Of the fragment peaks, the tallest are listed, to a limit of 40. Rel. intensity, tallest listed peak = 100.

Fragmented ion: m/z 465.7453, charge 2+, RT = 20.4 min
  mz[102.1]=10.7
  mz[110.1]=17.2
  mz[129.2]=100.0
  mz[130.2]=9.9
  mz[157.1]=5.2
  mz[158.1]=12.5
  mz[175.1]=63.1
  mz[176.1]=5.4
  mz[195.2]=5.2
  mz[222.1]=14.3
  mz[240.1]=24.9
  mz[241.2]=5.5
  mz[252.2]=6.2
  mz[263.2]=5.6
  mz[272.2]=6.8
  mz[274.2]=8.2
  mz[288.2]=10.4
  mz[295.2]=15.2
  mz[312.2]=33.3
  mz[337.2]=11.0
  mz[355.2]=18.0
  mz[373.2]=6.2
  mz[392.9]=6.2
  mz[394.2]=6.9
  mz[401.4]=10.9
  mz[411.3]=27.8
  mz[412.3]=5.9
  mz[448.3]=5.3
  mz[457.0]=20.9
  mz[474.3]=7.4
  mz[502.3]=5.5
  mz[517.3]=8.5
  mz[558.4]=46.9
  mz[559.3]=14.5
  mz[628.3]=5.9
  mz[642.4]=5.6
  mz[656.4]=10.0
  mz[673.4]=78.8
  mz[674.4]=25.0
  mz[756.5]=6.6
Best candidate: EKDFVHR - 0.99
Protein: Uncharacterized protein (Tb11.02.2530, Q385S6)
Measured neutral mass: 929.476 Da
Residues whose order the peaks leave open: none
Peaks accounted for:
a1 102.1
immonium H 110.1
y1-H2O 157.1
y1-NH3 158.1
y1 175.1
b2-H2O 240.1
y2-NH3 295.2
y2 312.2
y5++ 337.2
b3-H2O 355.2
b3 373.2
y3-NH3 394.2
y6++ 401.4
y3 411.3
y3 iso1 412.3
p-H2O++ 457.0
b4-H2O 502.3
y4 558.4
y4 iso1 559.3
y5-NH3 656.4
y5 673.4
y5 iso1 674.4
b6 756.5

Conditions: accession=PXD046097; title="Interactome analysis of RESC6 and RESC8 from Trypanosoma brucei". Species of origin: Trypanosoma brucei. Protease for the digest: trypsin. Fragment spectra were generated by HCD and measured on Orbitrap Fusion Lumos. Fragment m/z values are accurate only to about 0.5.